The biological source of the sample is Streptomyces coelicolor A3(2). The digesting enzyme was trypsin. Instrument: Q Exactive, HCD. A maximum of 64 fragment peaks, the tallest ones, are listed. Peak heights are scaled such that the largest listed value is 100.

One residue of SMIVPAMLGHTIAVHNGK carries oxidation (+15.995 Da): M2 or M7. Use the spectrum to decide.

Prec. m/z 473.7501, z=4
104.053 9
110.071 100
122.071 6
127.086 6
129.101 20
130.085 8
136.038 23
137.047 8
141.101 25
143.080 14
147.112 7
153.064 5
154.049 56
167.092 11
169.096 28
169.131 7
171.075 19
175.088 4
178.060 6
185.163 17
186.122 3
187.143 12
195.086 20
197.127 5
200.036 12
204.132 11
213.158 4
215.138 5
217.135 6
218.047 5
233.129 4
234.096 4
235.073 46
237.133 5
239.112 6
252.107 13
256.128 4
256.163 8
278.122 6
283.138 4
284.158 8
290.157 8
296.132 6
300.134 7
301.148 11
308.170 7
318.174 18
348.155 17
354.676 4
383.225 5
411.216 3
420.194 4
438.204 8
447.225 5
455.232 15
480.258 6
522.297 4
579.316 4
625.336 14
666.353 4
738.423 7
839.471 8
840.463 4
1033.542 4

M2, not M7, is consistent with b2+ at 235.073, b3+ at 348.155 and b4+ at 447.225. The answer is M2, corresponding to SM[Oxidation]IVPAMLGHTIAVHNGK.

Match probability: 99%
What each peak is: y1+ at 147.112, y2+ at 204.132, y3+ at 318.174, y4+ at 455.232, y6+ at 625.336, y7+ at 738.423, y8+ at 839.471, y10+ at 1033.542, b2+ at 235.073, b3+ at 348.155, b4+ at 447.225, y1-H2O+ at 129.101, y1-NH3+ at 130.085, y2-H2O+ at 186.122, y3-NH3+ at 301.148, y4-NH3+ at 438.204, y9-NH3++ at 480.258, b2-CH4SO+ at 171.075, b3-CH4SO+ at 284.158, b4-CH4SO+ at 383.225, int PA-CO at 141.101, int GH-CO at 167.092, int PA at 169.096, int VP-CO at 169.131, int IV-CO at 185.163, int TI-CO at 187.143, int GH at 195.086, int VP at 197.127, int IV at 213.158, int TI at 215.138, int VH at 237.133, int HT at 239.112, int HN at 252.107, int GHT-H2O at 278.122, int GHT at 296.132, int PAM at 300.134, int LGH at 308.170, Imm-M at 104.053, Imm-H at 110.071